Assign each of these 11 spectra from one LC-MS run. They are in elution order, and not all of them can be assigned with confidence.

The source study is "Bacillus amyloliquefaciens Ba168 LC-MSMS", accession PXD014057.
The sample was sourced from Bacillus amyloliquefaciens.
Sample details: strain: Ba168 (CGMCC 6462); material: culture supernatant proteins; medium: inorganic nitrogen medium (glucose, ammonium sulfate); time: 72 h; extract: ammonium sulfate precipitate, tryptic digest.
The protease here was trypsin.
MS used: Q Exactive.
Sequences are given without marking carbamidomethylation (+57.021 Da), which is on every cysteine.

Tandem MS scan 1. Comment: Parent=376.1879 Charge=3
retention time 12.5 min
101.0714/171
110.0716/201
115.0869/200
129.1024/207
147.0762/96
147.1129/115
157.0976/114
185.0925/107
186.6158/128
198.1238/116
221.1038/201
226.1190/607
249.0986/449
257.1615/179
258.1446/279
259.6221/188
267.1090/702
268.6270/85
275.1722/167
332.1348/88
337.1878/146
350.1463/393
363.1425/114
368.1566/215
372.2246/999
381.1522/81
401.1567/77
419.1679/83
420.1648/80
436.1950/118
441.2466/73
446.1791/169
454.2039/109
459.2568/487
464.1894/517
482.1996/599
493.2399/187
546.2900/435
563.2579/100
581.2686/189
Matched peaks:
- 101.0714: imm(Q)
- 110.0716: imm(H)
- 129.1024: y1-H2O
- 147.1129: y1
- 157.0976: SP-CO internal
- 185.0925: SP internal
- 186.6158: y3++
- 198.1238: PQ-CO internal
- 226.1190: PQ internal
- 249.0986: b2-H2O
- 257.1615: y2-H2O
- 258.1446: y2-NH3
- 267.1090: b2
- 275.1722: y2
- 350.1463: b3-H2O
- 368.1566: b3
- 372.2246: y3
- 441.2466: y4-H2O
- 454.2039: a4
- 459.2568: y4
- 464.1894: b4-H2O
- 482.1996: b4
- 546.2900: y5
- 563.2579: b5-H2O
- 581.2686: b5
Rank 1: EHTNVSSPQK
Confidence: confident, 99%
Modifications: none; Mass error: +0.4 ppm; Explained intensity: 80%; From protein: Small ribosomal subunit protein uS12 (rpsL, A0A9Q5JMK0)

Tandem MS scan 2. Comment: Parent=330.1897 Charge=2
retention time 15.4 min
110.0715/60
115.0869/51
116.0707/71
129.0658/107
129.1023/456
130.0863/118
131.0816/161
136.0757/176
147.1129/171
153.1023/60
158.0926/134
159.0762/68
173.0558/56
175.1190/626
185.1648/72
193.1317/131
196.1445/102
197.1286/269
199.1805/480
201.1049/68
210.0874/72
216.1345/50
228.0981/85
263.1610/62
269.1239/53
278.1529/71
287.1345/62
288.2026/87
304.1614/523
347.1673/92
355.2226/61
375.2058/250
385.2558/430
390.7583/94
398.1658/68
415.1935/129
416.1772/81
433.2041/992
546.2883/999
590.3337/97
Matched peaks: -
Rank 1: no reliable match

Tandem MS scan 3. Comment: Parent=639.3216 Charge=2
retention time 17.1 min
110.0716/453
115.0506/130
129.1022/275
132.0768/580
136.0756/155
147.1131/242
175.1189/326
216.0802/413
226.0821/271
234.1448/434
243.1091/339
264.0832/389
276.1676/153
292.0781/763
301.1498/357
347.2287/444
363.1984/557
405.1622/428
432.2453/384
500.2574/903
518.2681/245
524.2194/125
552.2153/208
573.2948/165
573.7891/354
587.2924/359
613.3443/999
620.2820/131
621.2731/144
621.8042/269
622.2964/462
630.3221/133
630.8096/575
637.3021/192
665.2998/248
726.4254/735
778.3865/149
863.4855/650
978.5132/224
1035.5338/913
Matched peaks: -
Rank 1: no peptide assigned

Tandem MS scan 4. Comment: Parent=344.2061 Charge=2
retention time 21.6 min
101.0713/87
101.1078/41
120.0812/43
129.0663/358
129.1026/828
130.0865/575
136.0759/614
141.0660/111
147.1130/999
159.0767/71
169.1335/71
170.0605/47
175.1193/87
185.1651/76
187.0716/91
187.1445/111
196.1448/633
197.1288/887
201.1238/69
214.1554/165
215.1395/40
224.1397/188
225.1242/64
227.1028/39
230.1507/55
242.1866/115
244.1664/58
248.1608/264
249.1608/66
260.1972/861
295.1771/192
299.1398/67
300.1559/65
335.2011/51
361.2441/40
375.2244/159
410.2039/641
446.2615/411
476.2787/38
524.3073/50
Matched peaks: -
Rank 1: unidentified

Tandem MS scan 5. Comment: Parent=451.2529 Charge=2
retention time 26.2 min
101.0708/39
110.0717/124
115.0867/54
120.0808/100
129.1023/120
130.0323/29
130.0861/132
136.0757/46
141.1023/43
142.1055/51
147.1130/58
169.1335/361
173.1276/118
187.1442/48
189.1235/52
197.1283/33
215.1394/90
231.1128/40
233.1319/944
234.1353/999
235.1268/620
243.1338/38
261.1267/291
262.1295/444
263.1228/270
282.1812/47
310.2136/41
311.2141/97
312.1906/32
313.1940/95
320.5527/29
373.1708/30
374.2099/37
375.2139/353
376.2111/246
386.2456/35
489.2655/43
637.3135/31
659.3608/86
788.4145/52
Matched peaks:
- 129.1023: y1-H2O
- 130.0861: y1-NH3
- 147.1130: y1
- 215.1394: a2
- 243.1338: b2
- 373.1708: y3-NH3
- 489.2655: y4
- 788.4145: y7
Rank 1: IEGIVNEK
Confidence: likely, 70%

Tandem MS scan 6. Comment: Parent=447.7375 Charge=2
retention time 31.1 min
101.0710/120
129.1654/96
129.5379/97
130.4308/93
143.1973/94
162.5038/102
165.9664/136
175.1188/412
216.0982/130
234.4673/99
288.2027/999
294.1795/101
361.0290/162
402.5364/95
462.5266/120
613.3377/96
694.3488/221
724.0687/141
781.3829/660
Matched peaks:
- 101.0710: imm(Q)
- 175.1188: y1
- 216.0982: SQ internal
- 288.2027: y2
- 694.3488: y5
- 781.3829: y6
Rank 1: LSQYDIR
Confidence: likely, 80%

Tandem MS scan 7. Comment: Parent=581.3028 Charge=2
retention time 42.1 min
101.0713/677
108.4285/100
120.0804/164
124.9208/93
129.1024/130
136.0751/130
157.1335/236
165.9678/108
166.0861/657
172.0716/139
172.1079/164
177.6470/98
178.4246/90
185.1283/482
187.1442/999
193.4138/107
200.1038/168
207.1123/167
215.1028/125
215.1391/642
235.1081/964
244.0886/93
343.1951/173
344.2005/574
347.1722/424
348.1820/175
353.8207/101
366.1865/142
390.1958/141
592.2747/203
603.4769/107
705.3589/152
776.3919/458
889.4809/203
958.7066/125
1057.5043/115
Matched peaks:
- 129.1024: y1-H2O
- 172.0716: b2
- 390.1958: y4
- 592.2747: y6
- 705.3589: y7
- 776.3919: y8
- 889.4809: y9
Rank 1: NGTLAIMAGGEK
Confidence: probable, 90%
Modifications: none; Mass error: +4.4 ppm; Explained intensity: 15%

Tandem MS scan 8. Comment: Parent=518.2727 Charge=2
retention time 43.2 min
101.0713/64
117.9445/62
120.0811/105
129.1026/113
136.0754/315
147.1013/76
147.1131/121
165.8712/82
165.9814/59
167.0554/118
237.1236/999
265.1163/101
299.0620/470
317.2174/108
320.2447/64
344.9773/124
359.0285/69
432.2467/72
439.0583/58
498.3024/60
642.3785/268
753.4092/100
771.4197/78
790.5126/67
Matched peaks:
- 129.1026: y1-H2O
- 136.0754: imm(Y)
- 147.1131: y1
- 237.1236: a2
- 265.1163: b2
- 317.2174: y3
- 432.2467: y4
- 642.3785: y6
- 753.4092: y7-H2O
- 771.4197: y7
Rank 1: TYEPIDGLK
Confidence: probable, 90%
Modifications: none; Mass error: +2.3 ppm; Explained intensity: 61%; From protein: Ribosome maturation factor RimP (rimP, A0AAP3YFY2)

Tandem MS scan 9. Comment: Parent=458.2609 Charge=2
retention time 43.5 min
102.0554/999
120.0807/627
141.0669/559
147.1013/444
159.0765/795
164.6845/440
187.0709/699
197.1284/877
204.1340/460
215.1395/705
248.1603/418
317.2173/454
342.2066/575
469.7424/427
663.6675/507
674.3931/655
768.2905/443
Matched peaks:
- 102.0554: imm(E)
- 159.0765: a2
- 187.0709: b2
- 204.1340: y2
- 317.2173: y3
Rank 1: GEDIIAIGK
Confidence: possible, 45%

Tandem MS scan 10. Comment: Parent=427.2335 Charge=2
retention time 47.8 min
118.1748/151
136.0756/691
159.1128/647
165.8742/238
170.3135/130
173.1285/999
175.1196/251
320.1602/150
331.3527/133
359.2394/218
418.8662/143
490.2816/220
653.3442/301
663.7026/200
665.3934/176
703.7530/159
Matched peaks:
- 136.0756: imm(Y)
- 173.1285: a2
- 175.1196: y1
- 359.2394: y3
- 490.2816: y4
- 653.3442: y5
Rank 1: SLYMLAR
Confidence: probable, 85%
Modifications: none; Mass error: -0.4 ppm; Explained intensity: 56%

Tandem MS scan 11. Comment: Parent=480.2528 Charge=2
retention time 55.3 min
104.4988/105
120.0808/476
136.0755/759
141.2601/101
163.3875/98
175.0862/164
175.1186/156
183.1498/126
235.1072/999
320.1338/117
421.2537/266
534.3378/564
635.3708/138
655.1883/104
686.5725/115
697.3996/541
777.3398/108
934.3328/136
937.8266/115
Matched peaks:
- 120.0808: imm(F)
- 136.0755: imm(Y)
- 175.1186: y1
- 235.1072: a2
- 421.2537: y3
- 534.3378: y4
- 697.3996: y5
Rank 1: DFYLVFR
Confidence: probable, 85%
Modifications: none; Mass error: -0.2 ppm; Explained intensity: 72%